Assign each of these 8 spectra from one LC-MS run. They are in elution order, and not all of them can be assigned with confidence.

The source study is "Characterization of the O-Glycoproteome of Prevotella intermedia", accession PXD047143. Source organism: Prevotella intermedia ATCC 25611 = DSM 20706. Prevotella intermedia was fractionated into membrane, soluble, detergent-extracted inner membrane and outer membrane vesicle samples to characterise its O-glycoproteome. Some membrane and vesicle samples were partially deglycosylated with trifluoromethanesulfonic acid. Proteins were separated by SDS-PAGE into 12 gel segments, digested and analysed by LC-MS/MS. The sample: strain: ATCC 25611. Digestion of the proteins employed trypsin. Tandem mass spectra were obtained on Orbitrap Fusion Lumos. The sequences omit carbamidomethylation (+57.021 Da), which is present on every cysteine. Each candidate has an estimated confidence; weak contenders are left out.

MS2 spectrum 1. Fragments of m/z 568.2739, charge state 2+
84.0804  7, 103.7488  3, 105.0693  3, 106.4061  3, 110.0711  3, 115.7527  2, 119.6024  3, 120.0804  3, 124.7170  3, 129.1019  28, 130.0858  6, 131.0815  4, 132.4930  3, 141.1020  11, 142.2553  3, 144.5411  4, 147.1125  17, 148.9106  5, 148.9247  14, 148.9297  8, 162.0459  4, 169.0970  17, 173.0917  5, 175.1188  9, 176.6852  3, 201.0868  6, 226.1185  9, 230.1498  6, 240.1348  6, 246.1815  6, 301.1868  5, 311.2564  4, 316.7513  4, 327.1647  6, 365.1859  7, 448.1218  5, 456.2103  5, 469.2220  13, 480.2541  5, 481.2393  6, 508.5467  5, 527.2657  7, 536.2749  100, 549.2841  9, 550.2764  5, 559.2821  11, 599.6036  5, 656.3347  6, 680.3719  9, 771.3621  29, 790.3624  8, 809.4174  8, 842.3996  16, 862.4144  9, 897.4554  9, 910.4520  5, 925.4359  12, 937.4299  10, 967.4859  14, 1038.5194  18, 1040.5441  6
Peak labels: 147.1125 is y1; 365.1859 is y3; 656.3347 is b5; 771.3621 is b6; 842.3996 is b7; 129.1019 is y1-H2O; 130.0858 is y1-NH3; 230.1498 is y2-CH4SO; 301.1868 is y3-CH4SO; 925.4359 is b8-CH4SO; 536.2749 is p-CH4SO++; 84.0804 is Imm-K-NH3
Candidates: {"IRQEEDAM(+15.99)K": 0.90}
Bond coverage: 4 of 8; Residues the ladder does not order: I1-E5

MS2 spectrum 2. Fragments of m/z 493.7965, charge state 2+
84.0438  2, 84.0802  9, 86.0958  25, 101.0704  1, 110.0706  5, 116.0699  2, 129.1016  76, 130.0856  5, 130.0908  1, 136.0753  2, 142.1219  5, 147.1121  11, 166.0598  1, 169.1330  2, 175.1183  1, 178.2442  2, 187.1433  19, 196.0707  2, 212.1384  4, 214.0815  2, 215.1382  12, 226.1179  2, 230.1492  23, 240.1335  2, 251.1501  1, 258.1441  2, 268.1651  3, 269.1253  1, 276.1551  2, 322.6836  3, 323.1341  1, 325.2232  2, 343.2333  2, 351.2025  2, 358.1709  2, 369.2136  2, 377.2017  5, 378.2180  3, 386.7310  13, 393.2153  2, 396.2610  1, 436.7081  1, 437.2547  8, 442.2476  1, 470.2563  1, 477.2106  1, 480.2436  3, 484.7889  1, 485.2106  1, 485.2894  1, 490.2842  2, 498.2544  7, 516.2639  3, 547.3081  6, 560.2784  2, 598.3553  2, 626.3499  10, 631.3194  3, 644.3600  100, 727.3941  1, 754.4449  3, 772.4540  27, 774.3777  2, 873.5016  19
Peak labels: 147.1121 is y1; 276.1551 is y2; 377.2017 is y3; 490.2842 is y4; 547.3081 is y5; 644.3600 is y6; 322.6836 is y6++; 772.4540 is y7; 386.7310 is y7++; 873.5016 is y8; 437.2547 is y8++; 215.1382 is b2; 343.2333 is b3; 129.1016 is y1-H2O; 130.0856 is y1-NH3; 258.1441 is y2-H2O; 626.3499 is y6-H2O; 754.4449 is y7-H2O; 378.2180 is y7-NH3++; 325.2232 is b3-H2O; 187.1433 is a2; 484.7889 is p-H2O++; 212.1384 is int. TK-H2O; 230.1492 is int. TK; 268.1651 is int. PGL; 369.2136 is int. PGLT; 396.2610 is int. KPGL; 498.2544 is int. PGLTE; 84.0438 is Imm-E-H2O; 84.0802 is Imm-K-NH3; 86.0958 is Imm-L/I; 485.2894 is p-H2O++ 13C
Candidates: {"ITKPGLTEK": 0.99}
Bond coverage: 8 of 8; Residues the ladder does not order: none

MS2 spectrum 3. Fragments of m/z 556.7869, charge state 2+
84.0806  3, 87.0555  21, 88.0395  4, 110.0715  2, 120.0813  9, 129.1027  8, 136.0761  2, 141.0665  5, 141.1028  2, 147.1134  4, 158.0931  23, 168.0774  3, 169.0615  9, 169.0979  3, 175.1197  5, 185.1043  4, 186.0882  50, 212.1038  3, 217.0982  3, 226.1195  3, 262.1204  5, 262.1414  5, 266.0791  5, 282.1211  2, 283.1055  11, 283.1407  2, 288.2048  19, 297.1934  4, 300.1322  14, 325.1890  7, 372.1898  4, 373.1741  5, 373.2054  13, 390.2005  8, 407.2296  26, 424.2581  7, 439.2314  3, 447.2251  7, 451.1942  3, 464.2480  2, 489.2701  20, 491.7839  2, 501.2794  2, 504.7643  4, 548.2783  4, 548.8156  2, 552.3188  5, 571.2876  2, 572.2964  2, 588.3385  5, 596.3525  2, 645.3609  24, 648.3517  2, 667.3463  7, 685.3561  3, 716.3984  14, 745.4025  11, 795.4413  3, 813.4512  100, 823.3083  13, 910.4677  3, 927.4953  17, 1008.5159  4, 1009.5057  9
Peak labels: 147.1134 is y1; 262.1414 is y2; 390.2005 is y3; 489.2701 is y4; 588.3385 is y5; 645.3609 is y6; 716.3984 is y7; 813.4512 is y8; 407.2296 is y8++; 927.4953 is y9; 464.2480 is y9++; 186.0882 is b2; 300.1322 is b3; 129.1027 is y1-H2O; 372.1898 is y3-H2O; 373.1741 is y3-NH3; 795.4413 is y8-H2O; 910.4677 is y9-NH3; 168.0774 is b2-H2O; 169.0615 is b2-NH3; 282.1211 is b3-H2O; 283.1055 is b3-NH3; 451.1942 is b5-NH3; 87.0555 is a1; 158.0931 is a2; 548.2783 is p-NH3++; 141.1028 is int. PA-CO; 169.0979 is int. PA; 212.1038 is int. NP; 226.1195 is int. PAG; 283.1407 is int. ANP; 325.1890 is int. PAGV; 424.2581 is int. PAGVV; 552.3188 is int. PAGVVQ; 84.0806 is Imm-K-NH3; 88.0395 is Imm-D
Candidates: {"NANPAGVVQDK": 0.99}
Bond coverage: 9 of 10; Residues the ladder does not order: N1-A2

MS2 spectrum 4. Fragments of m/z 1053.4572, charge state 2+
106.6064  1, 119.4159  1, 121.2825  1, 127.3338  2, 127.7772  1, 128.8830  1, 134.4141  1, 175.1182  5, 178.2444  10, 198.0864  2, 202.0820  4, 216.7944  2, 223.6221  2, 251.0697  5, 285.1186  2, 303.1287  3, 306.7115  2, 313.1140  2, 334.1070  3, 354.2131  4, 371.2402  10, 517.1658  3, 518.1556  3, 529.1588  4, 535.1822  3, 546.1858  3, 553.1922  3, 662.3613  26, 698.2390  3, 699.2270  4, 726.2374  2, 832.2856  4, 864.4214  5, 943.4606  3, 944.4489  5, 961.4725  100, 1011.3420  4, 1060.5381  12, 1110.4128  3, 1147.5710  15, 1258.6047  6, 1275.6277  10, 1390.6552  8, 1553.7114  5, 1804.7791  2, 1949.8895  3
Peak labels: 175.1182 is y1; 371.2402 is y3; 202.0820 is b2; 303.1287 is b3; 354.2131 is y3-NH3; 285.1186 is b3-H2O
Candidates: {"SNTSM(+15.99)YDQSVPSDGSYPVR": 0.60}

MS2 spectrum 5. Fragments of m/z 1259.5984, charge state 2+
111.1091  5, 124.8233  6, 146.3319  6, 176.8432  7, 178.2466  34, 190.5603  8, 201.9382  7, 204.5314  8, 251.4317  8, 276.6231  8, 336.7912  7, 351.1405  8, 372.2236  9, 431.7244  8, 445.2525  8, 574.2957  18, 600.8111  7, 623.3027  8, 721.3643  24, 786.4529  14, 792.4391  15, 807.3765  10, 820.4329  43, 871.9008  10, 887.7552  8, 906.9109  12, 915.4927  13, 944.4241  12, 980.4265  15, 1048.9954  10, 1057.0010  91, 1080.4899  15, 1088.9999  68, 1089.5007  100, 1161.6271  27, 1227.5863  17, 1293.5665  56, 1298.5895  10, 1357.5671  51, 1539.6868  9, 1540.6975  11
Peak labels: 1357.5671 is y12; 1088.9999 is y19++; 786.4529 is b7; 915.4927 is b8; 1161.6271 is b10; 372.2236 is y4-CH4SO; 1293.5665 is y12-CH4SO; 1057.0010 is y19-CH4SO++; 1080.4899 is y19-NH3++; 445.2525 is int. PPLH; 574.2957 is int. PPLHE; 721.3643 is int. PPLHEF; 1089.5007 is y19++ 13C
Candidates: {"LLDPPLHEFVPHDEEGQEAM(+15.99)AK": 0.60}

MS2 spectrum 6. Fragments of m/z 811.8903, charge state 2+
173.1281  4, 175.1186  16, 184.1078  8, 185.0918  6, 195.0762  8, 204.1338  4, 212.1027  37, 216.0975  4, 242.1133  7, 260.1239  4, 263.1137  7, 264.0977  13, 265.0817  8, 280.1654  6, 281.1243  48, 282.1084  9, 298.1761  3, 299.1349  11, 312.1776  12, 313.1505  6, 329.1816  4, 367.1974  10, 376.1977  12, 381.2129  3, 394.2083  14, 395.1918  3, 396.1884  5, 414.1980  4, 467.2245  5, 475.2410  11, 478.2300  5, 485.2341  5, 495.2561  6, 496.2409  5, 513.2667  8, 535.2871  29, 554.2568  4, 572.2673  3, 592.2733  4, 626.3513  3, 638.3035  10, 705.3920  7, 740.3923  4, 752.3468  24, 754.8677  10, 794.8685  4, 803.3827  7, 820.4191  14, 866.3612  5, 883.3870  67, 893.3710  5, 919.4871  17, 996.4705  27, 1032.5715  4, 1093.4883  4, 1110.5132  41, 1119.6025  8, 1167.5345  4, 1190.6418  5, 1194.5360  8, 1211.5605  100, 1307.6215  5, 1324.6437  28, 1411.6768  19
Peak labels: 175.1186 is y1; 312.1776 is y2; 475.2410 is y3; 638.3035 is y4; 752.3468 is y5; 883.3870 is y6; 996.4705 is y7; 1110.5132 is y8; 1211.5605 is y9; 1324.6437 is y10; 1411.6768 is y11; 754.8677 is y12++; 212.1027 is b2; 299.1349 is b3; 513.2667 is b5; 740.3923 is b7; 866.3612 is y6-NH3; 1093.4883 is y8-NH3; 1194.5360 is y9-NH3; 1307.6215 is y10-NH3; 195.0762 is b2-NH3; 281.1243 is b3-H2O; 282.1084 is b3-NH3; 394.2083 is b4-H2O; 395.1918 is b4-NH3; 495.2561 is b5-H2O; 496.2409 is b5-NH3; 184.1078 is a2; 803.3827 is p-NH3++; 185.0918 is int. PS; 216.0975 is int. TN; 280.1654 is int. PSI-H2O; 298.1761 is int. PSI; 329.1816 is int. ITN; 626.3513 is int. PSITNI
Candidates: {"NPSITNIMNYYHR": 0.99}
Bond coverage: 12 of 12; Residues the ladder does not order: none
Probably mixed in: SATATASIVNGLPAYGK (2+, m/z 810.93): 204.1338 is y2; 260.1239 is b3; 367.1974 is y3; 535.2871 is y5; 705.3920 is y7

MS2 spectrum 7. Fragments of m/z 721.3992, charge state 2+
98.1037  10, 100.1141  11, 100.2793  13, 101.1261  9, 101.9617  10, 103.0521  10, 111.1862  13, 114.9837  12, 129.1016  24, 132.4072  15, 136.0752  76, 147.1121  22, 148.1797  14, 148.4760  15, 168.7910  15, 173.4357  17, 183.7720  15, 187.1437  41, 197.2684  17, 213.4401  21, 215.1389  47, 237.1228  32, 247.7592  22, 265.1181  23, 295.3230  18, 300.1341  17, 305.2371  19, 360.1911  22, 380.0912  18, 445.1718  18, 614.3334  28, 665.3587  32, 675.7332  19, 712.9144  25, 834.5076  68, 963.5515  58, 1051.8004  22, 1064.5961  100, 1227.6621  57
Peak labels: 147.1121 is y1; 834.5076 is y7; 963.5515 is y8; 1064.5961 is y9; 1227.6621 is y10; 614.3334 is y10++; 215.1389 is b2; 129.1016 is y1-H2O; 360.1911 is b3-H2O; 187.1437 is a2; 237.1228 is int. TY-CO; 265.1181 is int. TY; 136.0752 is Imm-Y
Candidates: {"LTYTEGFEILKK": 0.90}
Bond coverage: 5 of 11; Taxon: Prevotella intermedia; Residues the ladder does not order: L1-T2, G6-K11

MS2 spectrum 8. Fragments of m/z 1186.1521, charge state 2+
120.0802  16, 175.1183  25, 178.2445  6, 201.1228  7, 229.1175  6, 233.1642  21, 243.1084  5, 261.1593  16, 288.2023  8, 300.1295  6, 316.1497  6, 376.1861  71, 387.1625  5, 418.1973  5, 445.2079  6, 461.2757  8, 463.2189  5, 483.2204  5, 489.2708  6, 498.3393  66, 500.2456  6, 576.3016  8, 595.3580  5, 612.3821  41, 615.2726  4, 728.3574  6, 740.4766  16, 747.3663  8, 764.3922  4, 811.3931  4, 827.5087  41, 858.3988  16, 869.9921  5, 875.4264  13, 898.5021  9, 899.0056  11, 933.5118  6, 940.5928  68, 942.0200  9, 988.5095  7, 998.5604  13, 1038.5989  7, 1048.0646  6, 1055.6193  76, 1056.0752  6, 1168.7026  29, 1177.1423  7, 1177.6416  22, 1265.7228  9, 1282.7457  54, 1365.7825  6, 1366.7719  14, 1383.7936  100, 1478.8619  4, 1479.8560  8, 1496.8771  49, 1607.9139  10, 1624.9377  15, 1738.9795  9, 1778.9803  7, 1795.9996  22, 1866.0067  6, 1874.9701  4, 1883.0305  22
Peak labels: 175.1183 is y1; 288.2023 is y2; 498.3393 is y4; 612.3821 is y5; 740.4766 is y6; 827.5087 is y7; 940.5928 is y8; 1055.6193 is y9; 1168.7026 is y10; 1282.7457 is y11; 1383.7936 is y12; 1496.8771 is y13; 1624.9377 is y14; 1738.9795 is y15; 869.9921 is y15++; 1795.9996 is y16; 898.5021 is y16++; 1883.0305 is y17; 942.0200 is y17++; 998.5604 is y18++; 1056.0752 is y19++; 261.1593 is b2; 376.1861 is b3; 489.2708 is b4; 576.3016 is b5; 747.3663 is b7; 875.4264 is b8; 988.5095 is b9; 595.3580 is y5-NH3; 1038.5989 is y9-NH3; 1265.7228 is y11-NH3; 1365.7825 is y12-H2O; 1366.7719 is y12-NH3; 1478.8619 is y13-H2O; 1479.8560 is y13-NH3; 1607.9139 is y14-NH3; 1778.9803 is y16-NH3; 1866.0067 is y17-NH3; 933.5118 is y17-NH3++; 858.3988 is b8-NH3; 233.1642 is a2; 461.2757 is a4; 1177.1423 is p-H2O++; 1177.6416 is p-NH3++; 201.1228 is int. LS; 229.1175 is int. LD; 243.1084 is int. NQ; 300.1295 is int. GNQ; 316.1497 is int. DLS; 387.1625 is int. SGNQ; 120.0802 is Imm-F; 899.0056 is y16++ 13C
Candidates: {"FLDLSGNQLTNIDLSKNPLLR": 0.99}
Bond coverage: 18 of 20; Residues the ladder does not order: F1-L2, P18-L19